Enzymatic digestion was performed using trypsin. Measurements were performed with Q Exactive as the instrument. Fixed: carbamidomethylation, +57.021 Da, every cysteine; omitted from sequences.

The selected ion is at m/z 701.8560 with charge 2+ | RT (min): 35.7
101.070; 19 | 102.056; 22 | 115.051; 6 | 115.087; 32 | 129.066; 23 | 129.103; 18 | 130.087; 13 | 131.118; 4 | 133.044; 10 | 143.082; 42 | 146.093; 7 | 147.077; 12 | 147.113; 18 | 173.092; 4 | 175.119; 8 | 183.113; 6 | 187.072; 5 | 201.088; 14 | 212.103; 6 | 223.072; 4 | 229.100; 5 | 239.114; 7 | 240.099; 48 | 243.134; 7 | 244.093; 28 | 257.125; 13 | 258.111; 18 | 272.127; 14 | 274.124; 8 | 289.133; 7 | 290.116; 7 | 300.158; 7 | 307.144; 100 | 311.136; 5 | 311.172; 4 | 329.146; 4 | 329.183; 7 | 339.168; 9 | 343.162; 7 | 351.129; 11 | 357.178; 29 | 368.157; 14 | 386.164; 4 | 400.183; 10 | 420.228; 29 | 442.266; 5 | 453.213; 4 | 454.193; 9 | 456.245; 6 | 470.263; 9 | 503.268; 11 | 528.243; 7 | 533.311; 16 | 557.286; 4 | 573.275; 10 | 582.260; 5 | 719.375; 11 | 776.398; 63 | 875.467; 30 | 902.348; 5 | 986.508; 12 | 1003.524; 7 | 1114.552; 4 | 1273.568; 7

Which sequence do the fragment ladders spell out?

Precursor m/z 701.8560, charge 2+, neutral mass 1401.697 Da.

For the y series, read from the C-terminus and start from water plus a proton (19.018):
y1 147.113: +128.095 = K
y2 307.144: +160.031 = C(+57.02)
y3 420.228: +113.084 = L/I
y4 533.311: +113.083 = L/I
y? 719.375: +186.064 = possibly W, or A + D, or E + G (order not shown)
y? 776.398: +57.023 = G
y? 875.467: +99.069 = V
y? 1003.524: +128.057 = Q
MH+ minus the last y ion: 399.18 = a stretch that the mass alone does not identify

b-ion ladder, read starting at the N-terminus, from a single proton (1.007):
b2 143.082: +142.075 = maybe A + A
b3 272.127: +129.045 = E
b4 400.183: +128.056 = Q
b5 528.243: +128.060 = Q

Sequence with mass gaps: {142.075}EQQVG{186.064}LLCK. L stands for leucine or isoleucine, which have the same mass.

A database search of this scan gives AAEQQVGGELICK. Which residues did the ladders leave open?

AA accounts for the 142.075 gap (calc. 142.074).
GE accounts for the 186.064 gap (calc. 186.064).
Its calculated mass is 1401.692 Da, and the precursor gives 1401.697.

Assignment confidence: very strong
Fragment ions: imm(Q) (101.070), imm(E) (102.056), int. GG (115.051), a2 (115.087), y1-H2O (129.103), y1-NH3 (130.087), imm(C(cam)) (133.044), b2 (143.082), y1 (147.113), int. AE-CO (173.092), int. GE (187.072), int. AE (201.088), int. EQ-H2O (240.099), int. EL (243.134), int. GGE (244.093), int. QQ (257.125), int. EQ (258.111), b3 (272.127), int. IC (274.124), y2-H2O (289.133), y2-NH3 (290.116), int. GEL (300.158), y2 (307.144), int. AEQ-H2O (311.136), int. AEQ (329.146), int. VGGE (343.162), int. GGEL (357.178), int. EQQ-H2O (368.157), int. EQQ (386.164), b4 (400.183), y3 (420.228), b5 (528.243), y4 (533.311), y10-H2O++ (557.286), y6 (719.375), y7 (776.398), y8 (875.467), y9-NH3 (986.508), y9 (1003.524), y10-NH3 (1114.552)